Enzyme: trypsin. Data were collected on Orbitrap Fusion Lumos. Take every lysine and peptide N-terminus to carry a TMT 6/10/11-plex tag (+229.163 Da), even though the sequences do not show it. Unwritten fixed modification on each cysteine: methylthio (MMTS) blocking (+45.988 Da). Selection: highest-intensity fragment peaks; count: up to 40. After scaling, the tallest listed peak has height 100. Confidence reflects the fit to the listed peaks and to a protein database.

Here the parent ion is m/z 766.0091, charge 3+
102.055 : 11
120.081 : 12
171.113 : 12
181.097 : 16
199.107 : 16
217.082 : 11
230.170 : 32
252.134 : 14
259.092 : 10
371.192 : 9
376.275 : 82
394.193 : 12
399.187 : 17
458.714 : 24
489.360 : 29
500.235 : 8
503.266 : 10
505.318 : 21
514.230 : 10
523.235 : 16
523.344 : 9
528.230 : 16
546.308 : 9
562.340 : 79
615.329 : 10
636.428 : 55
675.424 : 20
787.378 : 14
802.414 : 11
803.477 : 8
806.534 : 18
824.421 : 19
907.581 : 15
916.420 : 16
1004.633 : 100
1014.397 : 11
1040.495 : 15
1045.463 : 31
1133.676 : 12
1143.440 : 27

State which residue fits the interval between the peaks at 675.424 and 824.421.
The difference is 148.997, which corresponds to cysteine (C) with methylthio (MMTS) blocking, residue mass 148.997.

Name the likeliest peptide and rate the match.
1) ATGSGS(ph)DEEISECLGEK (prob. 0.95)

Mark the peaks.
102.055	E immonium
230.170	tag ion
376.275	y1+
505.318	y2+
546.308	b4+
562.340	y3+
675.424	y4+
787.378	b7-H3PO4+
824.421	y5+
916.420	b8-H3PO4+
1014.397	b8+
1040.495	y7+
1045.463	b9-H3PO4+
1143.440	b9+